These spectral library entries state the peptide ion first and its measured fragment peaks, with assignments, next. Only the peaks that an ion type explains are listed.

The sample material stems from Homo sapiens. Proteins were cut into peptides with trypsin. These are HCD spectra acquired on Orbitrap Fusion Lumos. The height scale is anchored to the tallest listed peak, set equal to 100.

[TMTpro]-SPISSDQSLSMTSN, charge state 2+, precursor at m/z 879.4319
161.092 | 9.4 internal-TS-CO,
171.076 | 7.6 internal-TS-H2O,
189.087 | 14.3 internal-TS,
191.085 | 11.7 internal-SM-CO,
201.123 | 6.9 internal-IS,
203.066 | 12.1 y2-NH3,
219.080 | 7.5 internal-SM,
220.093 | 26.1 y2,
233.095 | 6.6 internal-MT,
244.092 | 8.6 internal-DQ,
272.087 | 10.0 internal-SSD-H2O,
290.099 | 7.9 internal-SSD,
302.117 | 10.3 internal-SMT-H2O,
305.215 | 12.4 tag ion,
313.114 | 9.5 internal-SDQ-H2O,
320.127 | 13.6 internal-SMT,
321.140 | 21.5 y3,
331.125 | 8.2 internal-SDQ,
392.247 | 48.5 b1,
418.157 | 11.7 internal-SSDQ,
452.182 | 8.6 y4,
574.390 | 12.0 a3,
602.384 | 100.0 b3,
671.402 | 7.1 b4-H2O,
689.415 | 29.9 b4,
776.447 | 22.9 b5,
891.475 | 57.6 b6,
991.541 | 6.8 a7,
1019.533 | 41.2 b7,
1088.554 | 38.1 b8-H2O,
1106.565 | 43.4 b8,
1201.638 | 18.3 b9-H2O,
1219.650 | 25.7 b9,
1288.673 | 25.2 b10-H2O,
1306.680 | 19.4 b10
Probability: 99%

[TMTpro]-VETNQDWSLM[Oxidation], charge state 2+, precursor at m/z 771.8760
159.092 | 52.4 immonium W,
166.053 | 100.0 y1,
215.139 | 12.4 y2-CH4SO,
279.137 | 51.9 y2,
305.215 | 21.6 tag ion,
376.288 | 13.1 a1,
404.283 | 32.7 b1,
533.326 | 28.6 b2,
634.375 | 19.2 b3,
748.416 | 18.7 b4,
876.475 | 14.9 b5,
991.501 | 58.3 b6,
992.504 | 66.6 b6 13C,
993.507 | 70.4 b6 13C2
Probability: 99%